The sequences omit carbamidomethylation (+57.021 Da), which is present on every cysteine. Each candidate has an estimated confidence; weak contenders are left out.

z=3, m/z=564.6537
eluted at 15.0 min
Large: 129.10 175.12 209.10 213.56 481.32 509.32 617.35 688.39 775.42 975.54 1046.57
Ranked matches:
1. RIPAAHASLSAGAWKR, probable, 90%
Mass error: +0.8 ppm; Matched intensity: 77%; Cleavages seen: 7 of 15; Measured neutral mass: 1690.939 Da; Order taken from the database: R1-A5, S8-L9, G12-K15
Peak assignments: 175.12: y1; 617.35: y5; 688.39: y6; 775.42: y7; 975.54: y9; 1046.57: y10; 509.32: b5; 481.32: a5; 209.10: int AH

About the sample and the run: Species sampled: Microbacterium sp. The sample: strain: HG3. Enzyme used for proteolysis: trypsin. Instrument used: Q Exactive HF.